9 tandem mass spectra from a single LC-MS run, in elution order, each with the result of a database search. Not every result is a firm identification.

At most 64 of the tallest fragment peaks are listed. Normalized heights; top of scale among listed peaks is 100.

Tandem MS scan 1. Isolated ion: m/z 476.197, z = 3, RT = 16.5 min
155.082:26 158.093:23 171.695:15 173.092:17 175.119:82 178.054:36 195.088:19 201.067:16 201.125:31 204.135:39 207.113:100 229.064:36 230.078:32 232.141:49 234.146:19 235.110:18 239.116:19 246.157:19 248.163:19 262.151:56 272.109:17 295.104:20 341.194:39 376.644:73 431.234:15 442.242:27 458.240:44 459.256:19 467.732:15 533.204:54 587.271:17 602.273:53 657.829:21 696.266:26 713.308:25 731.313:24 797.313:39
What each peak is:
- y2 +GK, 204.14
- y3 +H, 341.19
- y4 +T, 442.24
- y5 +C[Carbamidomethyl], 602.27
- y6 +E, 731.31
- b4, 533.20
- b5 +Y, 696.27
- y6-H2O, 713.31
- b2-NH3, 272.11
Rank 1: C[Carbamidomethyl]KEDYEC[Carbamidomethyl]THGK
Est. probability: 99%

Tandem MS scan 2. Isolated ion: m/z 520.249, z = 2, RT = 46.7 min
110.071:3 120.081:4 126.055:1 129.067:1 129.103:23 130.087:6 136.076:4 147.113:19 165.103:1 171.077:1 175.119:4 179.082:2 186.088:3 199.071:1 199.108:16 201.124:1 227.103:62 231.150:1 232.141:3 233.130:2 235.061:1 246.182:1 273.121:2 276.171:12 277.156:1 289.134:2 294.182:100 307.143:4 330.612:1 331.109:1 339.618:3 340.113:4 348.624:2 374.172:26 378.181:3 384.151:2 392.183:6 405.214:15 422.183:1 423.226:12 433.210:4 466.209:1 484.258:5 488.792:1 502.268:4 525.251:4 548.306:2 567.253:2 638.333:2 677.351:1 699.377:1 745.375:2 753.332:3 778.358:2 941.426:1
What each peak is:
- y1 +K, 147.11
- y2 +C[Carbamidomethyl], 307.14
- y3 +A, 378.18
- y4 +F, 525.25
- y5 +L, 638.33
- y1-H2O, 129.10
- y1-NH3, 130.09
- y2-H2O, 289.13
- b2-H2O, 199.07
- b4-H2O, 384.15
- immonium F, 120.08
Rank 1: ESGQLFAC[Carbamidomethyl]K
Est. probability: 90%

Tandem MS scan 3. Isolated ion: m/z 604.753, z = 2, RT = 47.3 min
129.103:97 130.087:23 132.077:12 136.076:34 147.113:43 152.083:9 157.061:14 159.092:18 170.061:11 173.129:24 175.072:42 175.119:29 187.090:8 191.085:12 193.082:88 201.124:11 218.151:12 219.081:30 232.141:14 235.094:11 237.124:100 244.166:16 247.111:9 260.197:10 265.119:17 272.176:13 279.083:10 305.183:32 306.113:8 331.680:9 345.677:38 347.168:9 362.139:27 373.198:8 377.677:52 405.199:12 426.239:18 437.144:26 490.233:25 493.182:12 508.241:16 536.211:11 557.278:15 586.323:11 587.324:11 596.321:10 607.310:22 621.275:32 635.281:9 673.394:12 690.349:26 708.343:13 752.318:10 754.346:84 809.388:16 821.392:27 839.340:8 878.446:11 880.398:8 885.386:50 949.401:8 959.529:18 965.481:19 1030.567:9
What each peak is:
- y1 +R, 175.12
- y2 +G, 232.14
- y3 +D, 347.17
Rank 1: KDNNM[Oxidation]QDDGR
Est. probability: 40%

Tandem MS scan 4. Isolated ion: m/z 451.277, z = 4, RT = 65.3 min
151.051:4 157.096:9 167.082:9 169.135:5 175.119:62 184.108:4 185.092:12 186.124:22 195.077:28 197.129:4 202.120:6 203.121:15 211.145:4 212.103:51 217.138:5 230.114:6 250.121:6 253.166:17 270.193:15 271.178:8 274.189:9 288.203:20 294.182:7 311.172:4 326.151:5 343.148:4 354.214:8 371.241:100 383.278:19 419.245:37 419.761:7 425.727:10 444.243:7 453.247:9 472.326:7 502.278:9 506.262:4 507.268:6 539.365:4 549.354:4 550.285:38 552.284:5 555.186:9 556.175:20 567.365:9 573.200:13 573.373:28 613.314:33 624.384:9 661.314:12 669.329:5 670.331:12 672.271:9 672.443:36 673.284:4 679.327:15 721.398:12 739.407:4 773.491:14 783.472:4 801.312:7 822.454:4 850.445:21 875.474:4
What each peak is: no ion series assigned
Rank 1: no confident match

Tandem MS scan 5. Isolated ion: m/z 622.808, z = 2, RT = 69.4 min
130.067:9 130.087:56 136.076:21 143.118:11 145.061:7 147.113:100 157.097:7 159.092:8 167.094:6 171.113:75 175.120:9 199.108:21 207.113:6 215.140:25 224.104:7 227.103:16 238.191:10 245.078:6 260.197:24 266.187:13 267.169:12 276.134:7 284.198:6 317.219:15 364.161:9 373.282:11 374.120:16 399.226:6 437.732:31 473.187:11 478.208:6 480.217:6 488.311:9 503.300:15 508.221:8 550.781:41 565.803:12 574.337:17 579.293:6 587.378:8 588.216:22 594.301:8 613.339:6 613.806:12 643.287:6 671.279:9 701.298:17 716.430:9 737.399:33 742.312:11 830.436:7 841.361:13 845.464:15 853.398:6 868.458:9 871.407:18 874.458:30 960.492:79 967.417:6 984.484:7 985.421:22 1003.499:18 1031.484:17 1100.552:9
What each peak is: no ion series assigned
Rank 1: no confident match

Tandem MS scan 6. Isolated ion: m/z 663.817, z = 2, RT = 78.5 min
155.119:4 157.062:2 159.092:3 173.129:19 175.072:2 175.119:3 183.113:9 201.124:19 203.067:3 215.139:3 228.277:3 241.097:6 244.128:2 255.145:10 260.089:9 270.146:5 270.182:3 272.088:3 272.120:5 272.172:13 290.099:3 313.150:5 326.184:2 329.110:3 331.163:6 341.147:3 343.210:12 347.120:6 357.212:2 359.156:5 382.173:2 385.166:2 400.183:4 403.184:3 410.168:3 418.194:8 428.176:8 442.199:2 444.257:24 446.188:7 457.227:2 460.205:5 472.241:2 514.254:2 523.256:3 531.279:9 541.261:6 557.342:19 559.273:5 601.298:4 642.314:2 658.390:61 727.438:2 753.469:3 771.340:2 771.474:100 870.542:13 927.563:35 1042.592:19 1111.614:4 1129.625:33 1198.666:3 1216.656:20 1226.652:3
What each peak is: no ion series assigned
Rank 1: no confident match

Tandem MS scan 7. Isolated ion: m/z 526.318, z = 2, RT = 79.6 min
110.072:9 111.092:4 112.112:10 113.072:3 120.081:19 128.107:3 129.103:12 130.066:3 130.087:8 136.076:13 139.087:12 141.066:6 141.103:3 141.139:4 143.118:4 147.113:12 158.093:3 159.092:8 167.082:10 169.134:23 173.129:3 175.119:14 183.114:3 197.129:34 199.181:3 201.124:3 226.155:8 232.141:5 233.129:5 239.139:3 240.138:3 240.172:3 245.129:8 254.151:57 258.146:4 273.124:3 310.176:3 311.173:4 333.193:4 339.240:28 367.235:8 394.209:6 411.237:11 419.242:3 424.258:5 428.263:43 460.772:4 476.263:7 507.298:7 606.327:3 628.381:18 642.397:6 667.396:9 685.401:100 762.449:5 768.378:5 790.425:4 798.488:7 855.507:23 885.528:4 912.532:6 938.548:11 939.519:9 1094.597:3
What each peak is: no ion series assigned
Rank 1: none found

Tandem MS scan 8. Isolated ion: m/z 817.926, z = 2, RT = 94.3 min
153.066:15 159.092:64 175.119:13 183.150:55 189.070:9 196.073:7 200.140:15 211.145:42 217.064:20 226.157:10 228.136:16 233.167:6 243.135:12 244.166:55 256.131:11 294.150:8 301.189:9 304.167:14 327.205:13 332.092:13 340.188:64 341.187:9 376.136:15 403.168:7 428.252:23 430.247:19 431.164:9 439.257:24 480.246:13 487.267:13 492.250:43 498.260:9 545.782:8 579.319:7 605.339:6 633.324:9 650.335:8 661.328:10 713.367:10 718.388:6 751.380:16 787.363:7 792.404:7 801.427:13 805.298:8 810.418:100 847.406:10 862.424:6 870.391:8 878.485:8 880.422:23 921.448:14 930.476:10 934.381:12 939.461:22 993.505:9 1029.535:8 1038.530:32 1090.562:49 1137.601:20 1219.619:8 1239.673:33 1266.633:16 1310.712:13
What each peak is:
- y2 +PK, 244.17
- y3 +G, 301.19
- y4 +W, 487.27
- y6 +PE, 713.37
- y7 +P, 810.42
- y8 +E, 939.46
- y9 +V, 1038.53
- y10 +V, 1137.60
- y11 +E, 1266.63
- b3 +SAP, 256.13
- b5 +LE, 498.26
- y2-H2O, 226.16
- y7-H2O, 792.40
- y8-H2O, 921.45
- b5-H2O, 480.25
- b6-H2O, 579.32
- a3, 228.14
- int. PLE, 340.19
- int. PLEV, 439.26
- immonium W, 159.09
Rank 1: SAPLEVVEPPEWGPK
Est. probability: 99%

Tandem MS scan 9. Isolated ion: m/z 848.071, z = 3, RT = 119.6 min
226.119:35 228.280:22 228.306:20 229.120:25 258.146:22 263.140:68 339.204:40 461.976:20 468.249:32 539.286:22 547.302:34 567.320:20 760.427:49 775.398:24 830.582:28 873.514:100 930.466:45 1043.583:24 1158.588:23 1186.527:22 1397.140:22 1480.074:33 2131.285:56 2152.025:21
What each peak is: no ion series assigned
Rank 1: no confident match

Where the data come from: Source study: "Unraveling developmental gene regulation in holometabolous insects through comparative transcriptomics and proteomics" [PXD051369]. In terms of species, the sample is from Bombyx mori. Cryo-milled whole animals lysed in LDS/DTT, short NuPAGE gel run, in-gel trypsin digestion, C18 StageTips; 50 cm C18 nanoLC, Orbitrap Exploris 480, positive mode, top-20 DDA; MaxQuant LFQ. Sample details: material: whole animal; time: pupa, day 3 post-pupation; stage: pupa. Enzymatic digestion was performed using trypsin. Which instrument and fragmentation? Orbitrap Exploris 480 and HCD.